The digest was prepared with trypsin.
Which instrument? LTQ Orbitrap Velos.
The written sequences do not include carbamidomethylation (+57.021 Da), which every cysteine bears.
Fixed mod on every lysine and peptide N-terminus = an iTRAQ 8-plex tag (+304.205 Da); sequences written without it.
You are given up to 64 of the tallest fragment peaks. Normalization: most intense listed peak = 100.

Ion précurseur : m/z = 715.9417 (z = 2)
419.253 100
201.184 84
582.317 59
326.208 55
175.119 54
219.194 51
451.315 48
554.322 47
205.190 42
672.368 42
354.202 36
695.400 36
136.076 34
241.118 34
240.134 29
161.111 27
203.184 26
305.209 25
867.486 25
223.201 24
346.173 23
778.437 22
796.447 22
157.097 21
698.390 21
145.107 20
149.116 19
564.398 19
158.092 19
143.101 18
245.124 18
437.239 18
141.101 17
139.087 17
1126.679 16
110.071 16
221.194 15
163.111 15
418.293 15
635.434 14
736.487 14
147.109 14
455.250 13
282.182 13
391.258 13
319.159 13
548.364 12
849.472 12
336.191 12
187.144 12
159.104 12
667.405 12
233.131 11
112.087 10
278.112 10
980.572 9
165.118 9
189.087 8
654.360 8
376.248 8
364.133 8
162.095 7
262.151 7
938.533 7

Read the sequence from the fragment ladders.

With m/z 715.9417 and charge 2+, the precursor has a neutral mass of 1429.869 Da.

y series, C-terminal residue first, counted from water plus a proton (19.018):
y1 451.315: +432.297 = K(+304.21)
y2 564.398: +113.083 = L/I
y3 635.434: +71.036 = A
y4 736.487: +101.053 = T
Whole peptide (MH+) minus the last y ion: 694.39 = residues left unassigned

We read the b series from the N-terminus, starting from a proton (1.007):
b1 419.253: +418.246 = N with the terminal +304.21
b2 582.317: +163.064 = Y
b3 695.400: +113.083 = L/I
b4 796.447: +101.047 = T
b5 867.486: +71.039 = A
b6 980.572: +113.086 = L/I
Delta mass, final b ion to full peptide (MH+ minus water): 432.29 = K(+304.21)

The matched peptide reads NYLTALK and has a calculated mass of 1429.875 Da. The steps do not tell L from I, so the letters chosen there are not shown by the ladders.

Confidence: 0.99
Explained peaks: 419.253 (b1), 582.317 (b2), 451.315 (y1), 554.322 (a2), 695.400 (b3), 136.076 (immonium Y), 305.209 (cleaved tag), 867.486 (b5), 778.437 (b4-H2O), 796.447 (b4), 564.398 (y2), 635.434 (y3), 736.487 (y4), 391.258 (a1), 849.472 (b5-H2O), 667.405 (a3), 980.572 (b6)